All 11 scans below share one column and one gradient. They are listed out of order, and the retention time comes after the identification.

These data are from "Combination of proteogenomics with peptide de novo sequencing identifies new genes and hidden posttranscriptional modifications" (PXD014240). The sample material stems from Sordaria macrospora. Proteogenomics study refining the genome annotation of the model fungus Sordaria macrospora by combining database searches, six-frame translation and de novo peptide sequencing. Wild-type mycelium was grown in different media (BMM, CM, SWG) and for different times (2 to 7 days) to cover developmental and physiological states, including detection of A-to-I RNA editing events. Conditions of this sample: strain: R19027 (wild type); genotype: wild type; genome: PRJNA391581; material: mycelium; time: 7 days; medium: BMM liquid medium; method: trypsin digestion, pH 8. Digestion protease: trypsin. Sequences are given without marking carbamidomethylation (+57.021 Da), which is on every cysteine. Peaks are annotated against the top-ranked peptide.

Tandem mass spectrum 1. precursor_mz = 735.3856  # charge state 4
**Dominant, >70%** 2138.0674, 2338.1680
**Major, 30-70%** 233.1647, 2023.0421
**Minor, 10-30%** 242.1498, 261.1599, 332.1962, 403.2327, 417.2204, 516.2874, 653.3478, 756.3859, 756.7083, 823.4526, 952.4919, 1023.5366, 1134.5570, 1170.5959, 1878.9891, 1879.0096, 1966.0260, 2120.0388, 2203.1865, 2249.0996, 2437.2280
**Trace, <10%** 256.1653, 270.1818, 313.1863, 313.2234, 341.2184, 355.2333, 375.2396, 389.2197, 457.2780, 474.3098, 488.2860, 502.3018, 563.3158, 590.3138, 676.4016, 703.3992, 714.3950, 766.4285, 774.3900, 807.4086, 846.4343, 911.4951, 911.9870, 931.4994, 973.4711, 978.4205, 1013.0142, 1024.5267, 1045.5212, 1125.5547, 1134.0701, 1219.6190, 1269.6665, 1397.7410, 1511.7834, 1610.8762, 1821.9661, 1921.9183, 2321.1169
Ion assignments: [(417.22, "y4"), (516.29, "y5 +V"), (653.35, "y6 +H"), (766.43, "y7 +I"), (823.45, "y8 +G"), (952.49, "y9 +E"), (1023.54, "y10 +A"), (1170.60, "y11 +F"), (1269.67, "y12 +V"), (1610.88, "y15 +VNK"), (1821.97, "y17 +PN"), (911.50, "y17²⁺"), (1878.99, "y18 +G"), (1966.03, "y19 +S"), (2023.04, "y20 +G"), (2138.07, "y21 +N[Deamidated]"), (1134.07, "y22²⁺ +E"), (2338.17, "y23 +A"), (2437.23, "y24 +V"), (261.16, "b2 +FI"), (332.20, "b3 +A"), (403.23, "b4 +A"), (502.30, "b5 +V"), (2120.04, "y21-H2O"), (2249.10, "y22-H2O"), (1125.55, "y22-NH3²⁺"), (2321.12, "y23-NH3"), (233.16, "a2"), (375.24, "a4"), (474.31, "a5"), (242.15, "internal-AAV"), (256.17, "internal-IAA"), (270.18, "internal-AVV"), (341.22, "internal-AAVV"), (355.23, "internal-IAAV")]
Proposed peptide: FIAAVVAEN[Deamidated]GSGPNVNKVFAEGIHVGGQR
Confidence in the match: 0.95
RT (min): 66.3

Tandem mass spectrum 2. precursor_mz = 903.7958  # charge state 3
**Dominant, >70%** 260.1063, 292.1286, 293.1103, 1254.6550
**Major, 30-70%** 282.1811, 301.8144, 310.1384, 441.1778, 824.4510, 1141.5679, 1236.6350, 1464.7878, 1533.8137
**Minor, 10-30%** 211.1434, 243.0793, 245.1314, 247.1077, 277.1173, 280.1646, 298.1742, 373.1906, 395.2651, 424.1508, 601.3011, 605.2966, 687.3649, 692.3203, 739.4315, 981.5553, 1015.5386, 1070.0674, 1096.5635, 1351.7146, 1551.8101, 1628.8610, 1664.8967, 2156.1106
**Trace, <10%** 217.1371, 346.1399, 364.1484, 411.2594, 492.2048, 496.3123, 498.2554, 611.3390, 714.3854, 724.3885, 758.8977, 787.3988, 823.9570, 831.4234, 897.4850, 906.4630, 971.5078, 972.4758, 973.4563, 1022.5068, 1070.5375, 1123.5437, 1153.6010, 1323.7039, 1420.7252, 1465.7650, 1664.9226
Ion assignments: [(310.14, "y2 +QY"), (441.18, "y3 +M"), (211.14, "b2 +IP"), (282.18, "b3 +A"), (395.27, "b4 +L"), (496.31, "b5 +T"), (611.34, "b6 +D"), (739.43, "b7 +K"), (981.56, "b9 +LE"), (1153.60, "b11 +DG"), (1254.66, "b12 +T"), (1351.71, "b13 +P"), (1464.79, "b14 +I"), (1551.81, "b15 +S"), (1664.92, "b16 +L"), (2156.11, "b21"), (292.13, "y2-H2O"), (293.11, "y2-NH3"), (424.15, "y3-NH3"), (1236.64, "b12-H2O"), (724.39, "b14-NH3²⁺"), (1533.81, "b15-H2O"), (823.96, "b16-H2O²⁺"), (824.45, "b16-NH3²⁺"), (897.49, "b17-H2O²⁺"), (1323.70, "a13"), (217.14, "internal-IM-CO"), (245.13, "internal-IM"), (260.11, "internal-MQ"), (277.12, "internal-FE"), (280.16, "internal-PIS-H2O"), (298.17, "internal-PIS"), (346.14, "internal-FES-H2O"), (364.15, "internal-FES"), (373.19, "internal-IMQ"), (411.26, "internal-PISL"), (498.26, "internal-PALTD"), (687.36, "internal-PISLFE")]
Proposed peptide: IPALTDKLEDGTPISLFESGAIMQY
Confidence in the match: 0.99
RT (min): 106.2

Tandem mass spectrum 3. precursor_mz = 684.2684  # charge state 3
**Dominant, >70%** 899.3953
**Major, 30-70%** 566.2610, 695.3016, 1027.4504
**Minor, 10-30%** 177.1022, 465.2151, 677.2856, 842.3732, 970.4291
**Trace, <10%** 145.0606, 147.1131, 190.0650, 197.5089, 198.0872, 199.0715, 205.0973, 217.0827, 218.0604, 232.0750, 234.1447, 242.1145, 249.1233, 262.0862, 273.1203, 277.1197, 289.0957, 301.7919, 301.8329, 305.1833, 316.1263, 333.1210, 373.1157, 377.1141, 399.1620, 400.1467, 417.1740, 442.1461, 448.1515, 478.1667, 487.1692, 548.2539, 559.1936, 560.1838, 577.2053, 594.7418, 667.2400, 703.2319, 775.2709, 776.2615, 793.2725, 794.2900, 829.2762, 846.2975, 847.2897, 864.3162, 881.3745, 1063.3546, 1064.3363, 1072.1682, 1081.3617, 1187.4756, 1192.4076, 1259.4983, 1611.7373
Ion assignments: [(147.11, "y1 +K"), (234.14, "y2 +S"), (305.18, "y3 +A"), (465.22, "y4 +C"), (566.26, "y5 +T"), (695.30, "y6 +E"), (842.37, "y7 +F"), (899.40, "y8 +G"), (970.43, "y9 +A"), (1027.45, "y10 +G"), (1187.48, "y11 +C"), (145.06, "b2 +GS"), (316.13, "b4 +GN"), (417.17, "b5 +T"), (577.21, "b6 +C"), (793.27, "b8 +SE"), (864.32, "b9 +A"), (1081.36, "b11 +CG"), (548.25, "y5-H2O"), (677.29, "y6-H2O"), (881.37, "y8-H2O"), (399.16, "b5-H2O"), (400.15, "b5-NH3"), (559.19, "b6-H2O"), (560.18, "b6-NH3"), (775.27, "b8-H2O"), (776.26, "b8-NH3"), (846.30, "b9-H2O"), (847.29, "b9-NH3"), (1063.35, "b11-H2O"), (1064.34, "b11-NH3"), (1192.41, "b13-NH3"), (177.10, "internal-GF-CO"), (190.07, "internal-CG-CO"), (199.07, "internal-SE-H2O"), (205.10, "internal-GF"), (217.08, "internal-SE"), (218.06, "internal-CG"), (232.08, "internal-AC"), (249.12, "internal-FE-CO"), (262.09, "internal-TC"), (273.12, "internal-GNT"), (277.12, "internal-FE"), (289.10, "internal-ACG"), (333.12, "internal-TCA"), (377.11, "internal-CSE"), (448.15, "internal-CSEA")]
Proposed peptide: GSGNTCSEACGAGFETCASK
Confidence in the match: 0.99
RT (min): 21.0

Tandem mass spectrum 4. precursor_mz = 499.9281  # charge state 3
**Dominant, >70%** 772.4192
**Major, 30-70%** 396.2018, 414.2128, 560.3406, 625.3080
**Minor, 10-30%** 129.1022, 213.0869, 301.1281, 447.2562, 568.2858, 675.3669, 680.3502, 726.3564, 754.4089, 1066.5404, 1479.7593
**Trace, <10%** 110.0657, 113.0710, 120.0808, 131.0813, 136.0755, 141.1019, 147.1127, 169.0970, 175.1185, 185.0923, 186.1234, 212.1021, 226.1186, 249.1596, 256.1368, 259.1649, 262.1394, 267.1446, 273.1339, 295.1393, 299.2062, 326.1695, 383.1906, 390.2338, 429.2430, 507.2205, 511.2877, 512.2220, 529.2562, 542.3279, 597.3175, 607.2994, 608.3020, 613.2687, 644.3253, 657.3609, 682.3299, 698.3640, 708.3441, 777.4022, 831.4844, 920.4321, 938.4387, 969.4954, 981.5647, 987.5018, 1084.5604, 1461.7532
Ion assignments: [(147.11, "y1 +K"), (262.14, "y2 +D"), (390.23, "y3 +K"), (447.26, "y4 +G"), (560.34, "y5 +L"), (675.37, "y6 +D"), (772.42, "y7 +P"), (987.50, "y10 +GGT"), (1084.56, "y11 +P"), (301.13, "b2 +HY"), (414.21, "b3 +I"), (256.14, "b4²⁺ +P"), (568.29, "b5 +G"), (625.31, "b6 +G"), (726.36, "b7 +T"), (938.44, "b9 +PD"), (129.10, "y1-H2O"), (429.24, "y4-H2O"), (542.33, "y5-H2O"), (657.36, "y6-H2O"), (754.41, "y7-H2O"), (969.50, "y10-H2O"), (396.20, "b3-H2O"), (607.30, "b6-H2O"), (708.34, "b7-H2O"), (920.43, "b9-H2O"), (273.13, "a2"), (597.32, "a6"), (698.36, "a7"), (185.09, "internal-PD-CO"), (186.12, "internal-GK"), (212.10, "internal-PGG"), (213.09, "internal-PD"), (299.21, "internal-LGK"), (326.17, "internal-PDL"), (383.19, "internal-PDLG"), (511.29, "internal-PDLGK"), (136.08, "immonium Y")]
Proposed peptide: HYIPGGTPDLGKDK
Confidence in the match: 0.99
RT (min): 20.0

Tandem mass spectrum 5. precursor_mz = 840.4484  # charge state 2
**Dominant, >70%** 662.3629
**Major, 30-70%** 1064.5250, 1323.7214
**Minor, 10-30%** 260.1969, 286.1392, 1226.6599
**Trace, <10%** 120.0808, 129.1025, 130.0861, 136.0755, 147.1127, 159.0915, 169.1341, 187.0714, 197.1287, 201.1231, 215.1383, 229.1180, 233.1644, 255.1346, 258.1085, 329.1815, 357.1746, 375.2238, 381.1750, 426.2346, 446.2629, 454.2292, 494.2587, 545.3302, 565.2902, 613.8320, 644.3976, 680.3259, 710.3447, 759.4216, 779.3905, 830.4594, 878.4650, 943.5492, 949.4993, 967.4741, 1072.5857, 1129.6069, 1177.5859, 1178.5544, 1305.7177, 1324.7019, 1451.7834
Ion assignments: [(147.11, "y1 +K"), (260.20, "y2 +I"), (375.22, "y3 +D"), (446.26, "y4 +A"), (545.33, "y5 +V"), (644.40, "y6 +V"), (759.42, "y7 +D"), (830.46, "y8 +A"), (943.55, "y9 +L"), (1072.59, "y10 +E"), (1129.61, "y11 +G"), (1226.66, "y12 +P"), (613.83, "y12²⁺"), (1323.72, "y13 +P"), (662.36, "y13²⁺"), (1451.78, "y15 +GA"), (229.12, "b2 +VE"), (286.14, "b3 +G"), (357.17, "b4 +A"), (454.23, "b5 +P"), (129.10, "y1-H2O"), (130.09, "y1-NH3"), (1305.72, "y13-H2O"), (201.12, "a2"), (329.18, "a4"), (426.23, "a5"), (187.07, "internal-EG"), (258.11, "internal-EGA"), (381.18, "internal-PPGE"), (494.26, "internal-PPGEL")]
Proposed peptide: VEGAPPGELADVVADIK
Confidence in the match: 0.99
RT (min): 70.9

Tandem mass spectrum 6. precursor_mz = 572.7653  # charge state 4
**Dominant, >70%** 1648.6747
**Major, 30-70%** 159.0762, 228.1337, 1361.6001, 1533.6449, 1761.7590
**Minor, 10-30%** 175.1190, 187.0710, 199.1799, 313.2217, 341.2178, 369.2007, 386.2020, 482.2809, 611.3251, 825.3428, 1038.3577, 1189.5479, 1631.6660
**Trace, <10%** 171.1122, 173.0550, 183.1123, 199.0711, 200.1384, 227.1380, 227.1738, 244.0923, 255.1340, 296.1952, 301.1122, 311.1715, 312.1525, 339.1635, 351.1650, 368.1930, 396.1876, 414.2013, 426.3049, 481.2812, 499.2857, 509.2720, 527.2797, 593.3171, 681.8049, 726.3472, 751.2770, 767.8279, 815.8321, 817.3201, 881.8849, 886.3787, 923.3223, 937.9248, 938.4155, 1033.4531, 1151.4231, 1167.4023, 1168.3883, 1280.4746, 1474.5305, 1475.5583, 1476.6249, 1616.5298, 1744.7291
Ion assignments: [(175.12, "y1 +R"), (369.20, "y3 +GH"), (482.28, "y4 +L"), (611.33, "y5 +E"), (726.35, "y6 +D"), (886.38, "y7 +C"), (1033.45, "y8 +F"), (1189.55, "y9 +R"), (1361.60, "y11 +GD"), (1476.62, "y12 +D"), (1533.64, "y13 +G"), (1648.67, "y14 +N[Deamidated]"), (1761.76, "y15 +L"), (937.92, "y16²⁺ +L"), (187.07, "b2 +GE"), (244.09, "b3 +G"), (301.11, "b4 +G"), (414.20, "b5 +L"), (527.28, "b6 +L"), (593.32, "y5-H2O"), (1631.67, "y14-NH3"), (815.83, "y14-H2O²⁺"), (1744.73, "y15-NH3"), (396.19, "b5-H2O"), (509.27, "b6-H2O"), (159.08, "a2"), (386.20, "a5"), (499.29, "a6"), (171.11, "internal-GL"), (173.06, "internal-N[Deamidated]G"), (199.18, "internal-LL-CO"), (227.17, "internal-LL"), (228.13, "internal-GGL"), (341.22, "internal-GGLL")]
Proposed peptide: GEGGLLLN[Deamidated]GDGDRFCDELGHR
Confidence in the match: 0.95
RT (min): 52.2

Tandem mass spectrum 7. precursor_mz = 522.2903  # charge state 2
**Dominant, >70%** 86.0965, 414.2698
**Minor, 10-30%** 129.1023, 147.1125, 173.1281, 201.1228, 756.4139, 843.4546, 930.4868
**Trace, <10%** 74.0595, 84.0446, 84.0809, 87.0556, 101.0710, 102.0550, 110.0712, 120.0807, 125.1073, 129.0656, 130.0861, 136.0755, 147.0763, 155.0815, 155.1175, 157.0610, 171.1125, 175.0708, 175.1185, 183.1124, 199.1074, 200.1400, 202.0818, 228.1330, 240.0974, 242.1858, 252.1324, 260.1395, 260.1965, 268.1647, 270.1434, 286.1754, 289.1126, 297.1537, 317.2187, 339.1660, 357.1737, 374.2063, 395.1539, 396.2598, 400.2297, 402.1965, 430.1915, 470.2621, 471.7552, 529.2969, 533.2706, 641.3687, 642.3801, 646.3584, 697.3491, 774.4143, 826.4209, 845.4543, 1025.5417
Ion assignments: [(147.11, "y1 +K"), (260.20, "y2 +L"), (317.22, "y3 +G"), (414.27, "y4 +P"), (529.30, "y5 +D"), (642.38, "y6 +L"), (843.45, "y8 +SN"), (930.49, "y9 +S"), (201.12, "b2 +LS"), (402.20, "b4 +SN"), (129.10, "y1-H2O"), (130.09, "y1-NH3"), (242.19, "y2-H2O"), (396.26, "y4-H2O"), (826.42, "y8-NH3"), (183.11, "b2-H2O"), (270.14, "b3-H2O"), (173.13, "a2"), (147.08, "internal-SS-CO"), (155.08, "internal-PG"), (157.06, "internal-SS-H2O"), (171.11, "internal-GL"), (175.07, "internal-SS"), (200.14, "internal-NL-CO"), (202.08, "internal-SN"), (228.13, "internal-NL"), (268.16, "internal-PGL"), (289.11, "internal-SSN"), (430.19, "internal-SNLD"), (84.08, "immonium K-NH3"), (86.10, "immonium L/I"), (87.06, "immonium N")]
Proposed peptide: LSSNLDPGLK
Confidence in the match: 0.99
RT (min): 30.5

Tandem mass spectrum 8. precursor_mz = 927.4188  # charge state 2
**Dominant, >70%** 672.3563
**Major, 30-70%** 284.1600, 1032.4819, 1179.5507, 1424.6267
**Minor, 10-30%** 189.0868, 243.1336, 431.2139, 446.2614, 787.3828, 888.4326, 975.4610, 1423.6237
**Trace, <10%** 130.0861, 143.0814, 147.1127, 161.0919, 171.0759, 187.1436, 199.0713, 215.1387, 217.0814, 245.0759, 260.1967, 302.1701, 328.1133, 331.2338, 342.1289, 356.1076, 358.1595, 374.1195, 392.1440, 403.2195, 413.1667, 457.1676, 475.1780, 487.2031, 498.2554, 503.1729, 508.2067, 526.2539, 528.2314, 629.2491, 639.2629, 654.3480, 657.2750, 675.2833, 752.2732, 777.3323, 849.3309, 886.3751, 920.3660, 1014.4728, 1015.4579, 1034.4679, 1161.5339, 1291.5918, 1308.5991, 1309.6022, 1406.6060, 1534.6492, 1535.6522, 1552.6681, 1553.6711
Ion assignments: [(147.11, "y1 +K"), (260.20, "y2 +I"), (331.23, "y3 +A"), (446.26, "y4 +D"), (672.36, "y6 +PE"), (787.38, "y7 +D"), (888.43, "y8 +T"), (975.46, "y9 +S"), (1032.48, "y10 +G"), (1179.55, "y11 +F"), (1308.60, "y12 +E"), (1423.62, "y13 +N[Deamidated]"), (1552.67, "y14 +E"), (189.09, "b2 +ST"), (302.17, "b3 +L"), (431.21, "b4 +E"), (675.28, "b6 +N[Deamidated]E"), (130.09, "y1-NH3"), (654.35, "y6-H2O"), (1014.47, "y10-H2O"), (1015.46, "y10-NH3"), (1161.53, "y11-H2O"), (1406.61, "y13-NH3"), (1534.65, "y14-H2O"), (171.08, "b2-H2O"), (284.16, "b3-H2O"), (528.23, "b5-H2O"), (657.28, "b6-H2O"), (161.09, "a2"), (403.22, "a4"), (187.14, "internal-TL-CO"), (199.07, "internal-TD-H2O"), (215.14, "internal-TL"), (217.08, "internal-TD"), (243.13, "internal-LE"), (245.08, "internal-EN[Deamidated]"), (342.13, "internal-DPE"), (356.11, "internal-EN[Deamidated]E-H2O"), (358.16, "internal-LEN[Deamidated]"), (374.12, "internal-EN[Deamidated]E"), (392.14, "internal-N[Deamidated]EF"), (413.17, "internal-PEDA"), (487.20, "internal-LEN[Deamidated]E"), (526.25, "internal-PEDAI"), (1309.60, "y12 M+1"), (1424.63, "y13 M+1"), (1553.67, "y14 M+1")]
Proposed peptide: STLEN[Deamidated]EFGSTDPEDAIK
Confidence in the match: 0.99
RT (min): 51.9

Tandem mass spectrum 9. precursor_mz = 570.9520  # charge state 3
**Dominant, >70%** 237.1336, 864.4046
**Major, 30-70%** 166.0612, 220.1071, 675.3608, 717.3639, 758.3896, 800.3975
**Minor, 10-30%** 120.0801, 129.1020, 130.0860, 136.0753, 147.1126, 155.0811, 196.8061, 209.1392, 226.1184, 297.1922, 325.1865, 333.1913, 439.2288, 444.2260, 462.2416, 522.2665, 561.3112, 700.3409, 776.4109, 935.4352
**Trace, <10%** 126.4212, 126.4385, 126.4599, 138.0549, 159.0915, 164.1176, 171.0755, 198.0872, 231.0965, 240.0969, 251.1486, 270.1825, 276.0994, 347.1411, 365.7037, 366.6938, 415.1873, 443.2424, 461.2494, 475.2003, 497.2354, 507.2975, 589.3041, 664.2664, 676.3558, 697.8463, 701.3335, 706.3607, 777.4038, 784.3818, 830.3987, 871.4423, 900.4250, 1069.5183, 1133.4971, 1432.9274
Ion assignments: [(147.11, "y1 +K"), (333.19, "y2 +W"), (461.25, "y3 +Q"), (589.30, "y4 +Q"), (717.36, "y5 +Q"), (864.40, "y6 +M[Oxidation]"), (935.44, "y7 +A"), (237.13, "b2 +VH"), (462.24, "b5 +PGA"), (561.31, "b6 +V"), (675.36, "b7 +N"), (776.41, "b8 +T"), (129.10, "y1-H2O"), (130.09, "y1-NH3"), (444.23, "y3-NH3"), (700.34, "y5-NH3"), (800.40, "y6-CH4SO"), (871.44, "y7-CH4SO"), (1133.50, "y9-NH3"), (758.39, "b8-H2O"), (209.14, "a2"), (155.08, "internal-PG"), (226.12, "internal-PGA"), (276.10, "internal-M[Oxidation]Q"), (325.19, "internal-PGAV"), (439.23, "internal-PGAVN"), (159.09, "immonium W")]
Proposed peptide: VHPGAVNTAM[Oxidation]QQQWK
Confidence in the match: 0.99
RT (min): 17.4

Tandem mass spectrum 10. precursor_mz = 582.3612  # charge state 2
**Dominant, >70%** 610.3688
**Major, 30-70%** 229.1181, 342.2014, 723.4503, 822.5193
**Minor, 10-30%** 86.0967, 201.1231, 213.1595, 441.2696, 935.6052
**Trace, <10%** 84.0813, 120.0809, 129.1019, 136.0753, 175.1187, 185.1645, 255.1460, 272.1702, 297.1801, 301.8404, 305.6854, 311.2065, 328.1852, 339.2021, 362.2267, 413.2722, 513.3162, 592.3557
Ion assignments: [(175.12, "y1 +R"), (272.17, "y2 +P"), (513.32, "y5 +AGI"), (610.37, "y6 +P"), (305.69, "y6²⁺"), (723.45, "y7 +I"), (362.23, "y7²⁺"), (822.52, "y8 +V"), (935.61, "y9 +I"), (229.12, "b2 +DI"), (342.20, "b3 +I"), (441.27, "b4 +V"), (255.15, "y2-NH3"), (201.12, "a2"), (413.27, "a4"), (185.16, "internal-IV-CO"), (213.16, "internal-IV"), (339.20, "internal-IPAG"), (86.10, "immonium L/I")]
Proposed peptide: DIIVIPAGIPR
Confidence in the match: 0.99
RT (min): 75.9

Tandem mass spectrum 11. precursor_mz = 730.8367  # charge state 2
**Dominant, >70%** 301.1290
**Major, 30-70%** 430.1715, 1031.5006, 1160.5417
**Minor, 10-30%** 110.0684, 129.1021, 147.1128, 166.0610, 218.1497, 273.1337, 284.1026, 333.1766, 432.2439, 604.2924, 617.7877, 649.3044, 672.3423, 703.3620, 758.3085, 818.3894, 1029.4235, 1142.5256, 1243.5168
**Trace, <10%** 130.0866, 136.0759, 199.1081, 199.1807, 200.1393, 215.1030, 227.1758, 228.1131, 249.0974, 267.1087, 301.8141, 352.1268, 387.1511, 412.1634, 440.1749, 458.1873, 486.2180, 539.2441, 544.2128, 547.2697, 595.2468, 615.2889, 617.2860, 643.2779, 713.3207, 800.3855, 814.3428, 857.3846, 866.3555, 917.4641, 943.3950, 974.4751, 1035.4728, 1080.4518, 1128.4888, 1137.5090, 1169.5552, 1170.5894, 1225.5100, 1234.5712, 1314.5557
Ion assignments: [(147.11, "y1 +K"), (218.15, "y2 +A"), (333.18, "y3 +D"), (432.24, "y4 +V"), (547.27, "y5 +D"), (604.29, "y6 +G"), (703.36, "y7 +V"), (818.39, "y8 +D"), (917.46, "y9 +V"), (974.48, "y10 +G"), (1031.50, "y11 +G"), (1160.54, "y12 +E"), (649.30, "y13²⁺ +H"), (301.13, "b2 +YH"), (430.17, "b3 +E"), (544.21, "b5 +GG"), (643.28, "b6 +V"), (758.31, "b7 +D"), (857.38, "b8 +V"), (1029.42, "b10 +GD"), (1128.49, "b11 +V"), (1243.52, "b12 +D"), (1314.56, "b13 +A"), (129.10, "y1-H2O"), (130.09, "y1-NH3"), (200.14, "y2-H2O"), (800.39, "y8-H2O"), (1142.53, "y12-H2O"), (412.16, "b3-H2O"), (1225.51, "b12-H2O"), (273.13, "a2"), (615.29, "a6"), (215.10, "internal-VD"), (249.10, "internal-HE-H2O"), (267.11, "internal-HE"), (387.15, "internal-DVGD"), (136.08, "immonium Y")]
Proposed peptide: YHEGGVDVGDVDAK
Confidence in the match: 0.99
RT (min): 21.2